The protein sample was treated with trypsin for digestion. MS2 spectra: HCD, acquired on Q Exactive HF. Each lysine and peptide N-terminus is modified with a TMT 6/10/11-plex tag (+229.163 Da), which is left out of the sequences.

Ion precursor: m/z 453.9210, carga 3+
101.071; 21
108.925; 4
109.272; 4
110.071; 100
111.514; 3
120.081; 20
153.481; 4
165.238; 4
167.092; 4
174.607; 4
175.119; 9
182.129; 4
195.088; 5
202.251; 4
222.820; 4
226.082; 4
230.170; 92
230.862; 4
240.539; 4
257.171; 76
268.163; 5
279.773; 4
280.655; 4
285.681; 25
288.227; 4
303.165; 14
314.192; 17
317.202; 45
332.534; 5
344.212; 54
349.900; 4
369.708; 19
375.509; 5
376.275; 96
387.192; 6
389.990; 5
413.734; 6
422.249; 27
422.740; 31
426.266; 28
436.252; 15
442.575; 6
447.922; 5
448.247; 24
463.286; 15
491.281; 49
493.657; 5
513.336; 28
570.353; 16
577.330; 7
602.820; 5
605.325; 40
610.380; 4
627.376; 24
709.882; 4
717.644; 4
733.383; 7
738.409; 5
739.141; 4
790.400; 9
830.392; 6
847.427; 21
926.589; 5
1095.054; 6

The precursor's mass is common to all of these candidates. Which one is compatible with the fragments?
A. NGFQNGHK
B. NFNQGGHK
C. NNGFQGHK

B.

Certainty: 0.99
Peaks accounted for: Imm-H = 110.071, y1 = 376.275, tag ion = 230.170, y2^2+ = 257.171, b1 = 344.212, b2 = 491.281, b3 = 605.325, y2 = 513.336, y3^2+ = 285.681, y4 = 627.376, prec-NH3^3+ = 448.247, Imm-Q = 101.071, b6 = 847.427, Imm-F = 120.081, y5-NH3^2+ = 369.708, y4^2+ = 314.192, y3 = 570.353, a2 = 463.286, b5 = 790.400, b4 = 733.383, a3 = 577.330, b6-NH3 = 830.392, y5-NH3 = 738.409, prec-H2O^3+ = 447.922, int GH = 195.088, int GH-CO = 167.092